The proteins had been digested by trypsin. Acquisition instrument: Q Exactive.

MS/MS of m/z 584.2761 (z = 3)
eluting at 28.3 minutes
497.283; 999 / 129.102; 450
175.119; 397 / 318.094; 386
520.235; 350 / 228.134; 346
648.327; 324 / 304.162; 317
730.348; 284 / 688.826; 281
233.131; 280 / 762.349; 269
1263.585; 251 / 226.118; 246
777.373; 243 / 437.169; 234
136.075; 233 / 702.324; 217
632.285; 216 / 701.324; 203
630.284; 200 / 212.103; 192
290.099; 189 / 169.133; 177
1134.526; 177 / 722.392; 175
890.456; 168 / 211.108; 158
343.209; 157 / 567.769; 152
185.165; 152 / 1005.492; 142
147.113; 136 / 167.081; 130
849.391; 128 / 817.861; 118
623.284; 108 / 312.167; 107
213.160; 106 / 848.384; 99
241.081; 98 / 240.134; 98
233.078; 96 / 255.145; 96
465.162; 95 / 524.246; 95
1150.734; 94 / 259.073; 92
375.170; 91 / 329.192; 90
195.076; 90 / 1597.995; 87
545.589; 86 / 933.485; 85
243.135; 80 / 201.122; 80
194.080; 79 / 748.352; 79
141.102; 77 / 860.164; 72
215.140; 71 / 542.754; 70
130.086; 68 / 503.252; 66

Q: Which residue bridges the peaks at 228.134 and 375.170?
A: Measured gap 147.036 versus residue mass 147.035: a match to methionine (M) with oxidation.

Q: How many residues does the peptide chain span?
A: A total of 14 residues.

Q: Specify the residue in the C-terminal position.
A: Residue: arginine (R).

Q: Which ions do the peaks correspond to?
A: y1+ 175.119 | y2+ 304.162 | y4+ 520.235 | y5+ 648.327 | y6+ 777.373 | y7+ 890.456 | y8+ 1005.492 | y8++ 503.252 | y9+ 1134.526 | y9++ 567.769 | y10++ 632.285 | y11++ 688.826 | y12++ 762.349 | b2+ 228.134 | b3+ 375.170 | y10-H2O++ 623.284 | y12-CH4SO++ 730.348 | y13-NH3++ 817.861 | b2-NH3+ 211.108

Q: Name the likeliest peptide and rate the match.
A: VQM[Oxidation]IEEDLEKSEER
Certainty: 0.99
Also possible: none

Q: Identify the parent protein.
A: Tropomyosin-1 isoform X1 (LOC103507752, A0A1S4EA30), residues 92 to 105.